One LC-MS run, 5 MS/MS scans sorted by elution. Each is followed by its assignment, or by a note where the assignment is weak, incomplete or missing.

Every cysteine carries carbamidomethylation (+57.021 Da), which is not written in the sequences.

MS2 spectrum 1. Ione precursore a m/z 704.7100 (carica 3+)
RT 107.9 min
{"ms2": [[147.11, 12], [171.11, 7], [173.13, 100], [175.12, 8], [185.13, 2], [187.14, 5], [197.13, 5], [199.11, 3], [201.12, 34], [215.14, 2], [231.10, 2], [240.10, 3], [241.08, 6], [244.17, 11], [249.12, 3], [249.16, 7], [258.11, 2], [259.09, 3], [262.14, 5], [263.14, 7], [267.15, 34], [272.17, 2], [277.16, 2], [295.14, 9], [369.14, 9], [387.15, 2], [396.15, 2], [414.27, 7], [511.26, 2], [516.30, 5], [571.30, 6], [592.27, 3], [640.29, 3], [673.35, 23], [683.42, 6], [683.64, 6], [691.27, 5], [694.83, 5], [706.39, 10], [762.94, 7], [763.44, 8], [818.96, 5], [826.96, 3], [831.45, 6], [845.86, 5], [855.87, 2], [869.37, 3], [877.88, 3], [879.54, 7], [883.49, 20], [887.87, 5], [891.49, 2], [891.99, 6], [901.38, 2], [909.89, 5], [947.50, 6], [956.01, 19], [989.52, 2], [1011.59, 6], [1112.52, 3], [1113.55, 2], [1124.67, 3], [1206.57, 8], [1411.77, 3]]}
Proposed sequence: SIEEQLGTEIKPIPSNIDK picked at isotope +1
Confidence in the match: 0.90
Formula: C92H155N23O33
Monoisotopic mass: 2110.1158 Da
Share of listed intensity explained: 59%
Cleavages seen: 11 of 18
Organism: Homo sapiens
Order taken from the database: S1-I2, G7-E9, P12-I13, P14-I17
Fragment assignments:
y1	147.11
internal-LG	171.11
a2	173.13
b2	201.12
internal-TE	231.10
internal-EQ-H2O	240.10
internal-EE-H2O	241.08
internal-EQ	258.11
internal-EE	259.09
y2	262.14
internal-EEQ-H2O	369.14
internal-EEQ	387.15
y6	673.35
y13^2	706.39
y14^2	762.94
y14^2 isotope	763.44
y15^2	826.96
y8	883.49
y16^2	891.49
y16^2 isotope	891.99
y17-NH3^2	947.50
y17^2	956.01
y9	1011.59
y10	1124.67
y13	1411.77

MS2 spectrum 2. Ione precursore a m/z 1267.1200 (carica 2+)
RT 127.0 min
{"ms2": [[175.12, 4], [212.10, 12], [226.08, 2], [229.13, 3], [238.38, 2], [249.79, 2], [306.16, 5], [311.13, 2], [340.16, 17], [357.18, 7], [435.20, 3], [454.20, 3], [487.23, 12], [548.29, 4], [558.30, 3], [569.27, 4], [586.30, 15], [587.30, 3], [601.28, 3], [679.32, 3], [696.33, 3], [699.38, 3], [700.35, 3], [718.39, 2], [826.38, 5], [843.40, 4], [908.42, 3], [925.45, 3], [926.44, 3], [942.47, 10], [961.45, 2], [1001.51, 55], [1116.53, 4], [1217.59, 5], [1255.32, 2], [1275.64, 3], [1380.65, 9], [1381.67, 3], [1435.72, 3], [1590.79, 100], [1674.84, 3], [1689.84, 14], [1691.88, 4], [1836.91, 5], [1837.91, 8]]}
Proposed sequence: IENPNQFVPLYTDPQEVLEMR picked at isotope +1
Confidence in the match: 0.90
Formula: C113H174N28O36S
Monoisotopic mass: 2531.2366 Da
Share of listed intensity explained: 84%
Cleavages seen: 12 of 20
Organism: Homo sapiens
Order taken from the database: I1-N3, P4-Q6, P9-L10, P14-V17
Fragment assignments:
y1	175.12
internal-NP	212.10
y2	306.16
internal-PNQ	340.16
b3	357.18
y3	435.20
internal-NPNQ	454.20
internal-PNQF	487.23
y4	548.29
internal-PNQFV	586.30
b6-NH3	679.32
b6	696.33
b7-NH3	826.38
b7	843.40
b8-NH3	925.45
b8	942.47
y8	1001.51
y9	1116.53
y10	1217.59
y11	1380.65
y13	1590.79
y14	1689.84
y15	1836.91
y15 isotope	1837.91

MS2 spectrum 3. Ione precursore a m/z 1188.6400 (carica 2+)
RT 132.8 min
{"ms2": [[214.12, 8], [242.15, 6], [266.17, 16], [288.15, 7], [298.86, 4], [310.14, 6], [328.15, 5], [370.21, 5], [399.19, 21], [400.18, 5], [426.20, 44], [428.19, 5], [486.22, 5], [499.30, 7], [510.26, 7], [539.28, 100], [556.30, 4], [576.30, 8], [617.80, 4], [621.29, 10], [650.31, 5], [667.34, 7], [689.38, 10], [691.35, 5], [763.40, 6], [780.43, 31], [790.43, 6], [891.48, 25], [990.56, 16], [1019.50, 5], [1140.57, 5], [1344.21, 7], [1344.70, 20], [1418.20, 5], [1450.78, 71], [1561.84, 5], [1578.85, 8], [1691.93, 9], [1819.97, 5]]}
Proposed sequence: QTVNLQLQPYSLVTTLNSDLK picked at isotope +1
Confidence in the match: 0.50
Lower-ranked matches: Q[+0.9840]TVNLQLQPYSLVTTLNSDLK [0.25]; QTVNLQ[+0.9840]LQPYSLVTTLNSDLK [0.10]; none of these [0.15]
Organism: Homo sapiens
Fragment assignments, taking the likeliest candidate:
internal-VN	214.12
internal-LQ	242.15
internal-QLQ	370.21
b4-NH3	426.20
b5-NH3	539.28
b5	556.30
y5	576.30
b6-NH3	667.34
y6	689.38
b7-NH3	780.43
y7	790.43
y8	891.48
y9	990.56
y13	1450.78
y14-NH3	1561.84
y14	1578.85
y15	1691.93
y16	1819.97

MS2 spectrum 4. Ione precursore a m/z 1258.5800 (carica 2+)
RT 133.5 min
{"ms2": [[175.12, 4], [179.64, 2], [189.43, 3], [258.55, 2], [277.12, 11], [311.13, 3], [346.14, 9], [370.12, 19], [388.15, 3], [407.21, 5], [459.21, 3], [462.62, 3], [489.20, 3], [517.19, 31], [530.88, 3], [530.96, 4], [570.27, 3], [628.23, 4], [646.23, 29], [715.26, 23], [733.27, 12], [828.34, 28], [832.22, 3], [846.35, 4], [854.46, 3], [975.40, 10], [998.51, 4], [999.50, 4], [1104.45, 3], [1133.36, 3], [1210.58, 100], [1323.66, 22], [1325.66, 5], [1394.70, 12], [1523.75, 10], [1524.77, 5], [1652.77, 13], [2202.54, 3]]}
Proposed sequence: QEEFESIEEALPDTDVLYMTR picked at isotope +1
Confidence in the match: 0.80
Lower-ranked matches: Q[+0.9840]EEFESIEEALPDTDVLYMTR [0.10]
A deamidated peptide is hard to tell from a heavier isotope of the unmodified one.
Organism: Homo sapiens
Fragment assignments, taking the likeliest candidate:
y1	175.12
internal-EF	277.12
b3-NH3	370.12
y3	407.21
internal-ESIE	459.21
b4-NH3	517.19
y4	570.27
b5-NH3	646.23
b6-NH3	733.27
b7-NH3	846.35
b8-NH3	975.40
y8	998.51
b9-NH3	1104.45
y10	1210.58
y11	1323.66
y12	1394.70
y13	1523.75
y14	1652.77

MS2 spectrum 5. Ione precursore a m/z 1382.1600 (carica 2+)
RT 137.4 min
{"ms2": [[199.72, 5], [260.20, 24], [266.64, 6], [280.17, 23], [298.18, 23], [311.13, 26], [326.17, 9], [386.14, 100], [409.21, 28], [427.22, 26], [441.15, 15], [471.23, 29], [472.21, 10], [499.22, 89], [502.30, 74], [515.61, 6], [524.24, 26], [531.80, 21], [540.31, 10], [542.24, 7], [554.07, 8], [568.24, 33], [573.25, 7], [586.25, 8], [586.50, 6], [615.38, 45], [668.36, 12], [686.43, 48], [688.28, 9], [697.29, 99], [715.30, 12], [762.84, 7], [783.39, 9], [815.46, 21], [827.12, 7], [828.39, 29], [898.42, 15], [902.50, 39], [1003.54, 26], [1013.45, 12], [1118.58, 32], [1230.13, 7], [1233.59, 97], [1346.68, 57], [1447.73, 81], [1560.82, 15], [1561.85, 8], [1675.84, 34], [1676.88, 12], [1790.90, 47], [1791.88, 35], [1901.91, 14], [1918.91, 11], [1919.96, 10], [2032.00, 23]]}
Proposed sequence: [+43.0058]-M[+15.9949]DPLSELQDDLTLDDTSEALNQLK
Confidence in the match: 0.99
Formula: C114H187N29O48S
Monoisotopic mass: 2762.2804 Da
Share of listed intensity explained: 50%
Cleavages seen: 15 of 23
Organism: Homo sapiens
Order taken from the database: M1-E6, Q8-D9, N21-Q22, L23-K24
Fragment assignments:
y2	260.20
internal-PLS-H2O	280.17
internal-PLS	298.18
internal-DPL	326.17
internal-PLSE	427.22
internal-LQDD	472.21
y4	502.30
internal-PLSEL	540.31
y5	615.38
internal-PLSELQ	668.36
y6	686.43
y7	815.46
y8	902.50
y9	1003.54
y10	1118.58
y11	1233.59
y12	1346.68
y13	1447.73
y14	1560.82
y15	1675.84
y17-NH3	1901.91
y17	1918.91
y18	2032.00

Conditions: Organism: Homo sapiens. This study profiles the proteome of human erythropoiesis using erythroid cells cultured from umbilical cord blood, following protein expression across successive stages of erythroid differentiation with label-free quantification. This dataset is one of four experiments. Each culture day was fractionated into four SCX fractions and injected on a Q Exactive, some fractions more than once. Sample details: material: erythroid cells differentiated from umbilical cord blood; fraction: SCX fraction 4; method: label-free, Q Exactive. The protease here was trypsin. How were the ions fragmented? By HCD.